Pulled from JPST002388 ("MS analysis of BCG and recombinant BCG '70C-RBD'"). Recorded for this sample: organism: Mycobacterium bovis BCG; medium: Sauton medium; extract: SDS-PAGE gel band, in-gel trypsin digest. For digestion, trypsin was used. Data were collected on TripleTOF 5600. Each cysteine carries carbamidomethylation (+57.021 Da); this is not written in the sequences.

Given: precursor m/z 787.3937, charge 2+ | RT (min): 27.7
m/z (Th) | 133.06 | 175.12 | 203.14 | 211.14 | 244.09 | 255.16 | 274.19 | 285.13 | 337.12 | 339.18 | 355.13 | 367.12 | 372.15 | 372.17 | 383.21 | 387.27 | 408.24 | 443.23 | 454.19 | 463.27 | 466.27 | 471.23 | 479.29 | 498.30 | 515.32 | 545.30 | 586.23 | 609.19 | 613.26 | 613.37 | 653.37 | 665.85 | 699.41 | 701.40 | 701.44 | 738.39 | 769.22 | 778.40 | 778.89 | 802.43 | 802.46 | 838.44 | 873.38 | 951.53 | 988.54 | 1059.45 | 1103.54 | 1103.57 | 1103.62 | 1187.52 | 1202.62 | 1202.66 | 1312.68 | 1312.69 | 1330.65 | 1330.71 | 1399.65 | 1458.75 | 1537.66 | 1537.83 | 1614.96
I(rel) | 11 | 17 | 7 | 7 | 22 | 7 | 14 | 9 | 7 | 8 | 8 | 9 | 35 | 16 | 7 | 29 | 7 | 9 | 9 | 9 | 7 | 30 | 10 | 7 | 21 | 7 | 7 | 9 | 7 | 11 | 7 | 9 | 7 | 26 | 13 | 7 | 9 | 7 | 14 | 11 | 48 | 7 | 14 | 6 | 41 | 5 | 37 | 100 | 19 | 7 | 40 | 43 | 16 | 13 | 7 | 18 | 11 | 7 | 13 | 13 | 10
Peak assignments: 175.12: y1 | 244.09: b2 | 372.15: b3 | 387.27: y3 | 454.19: b4-17 | 471.23: b4 | 498.30: y4-17 | 515.32: y4 | 665.85: y10(2+) | 701.40: y5 | 778.40: prec-18(2+) | 778.89: prec-17(2+) | 802.46: y6 | 873.38: b7 | 988.54: y7 | 1059.45: b8 | 1103.57: y8 | 1187.52: b9 | 1202.62: y9 | 1312.68: y10-18 | 1330.71: y10 | 1399.65: b11 | 1458.75: y11
Likeliest peptide: DQQVDWTWQLVR
ID confidence: 0.99
Mods: none | Molecular formula: C71H104N20O21 | Theoretical neutral mass: 1572.7685 Da | Error: +2.8 ppm | Share of listed intensity explained: 56% | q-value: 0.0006 | Order not shown by the fragments: L10-V11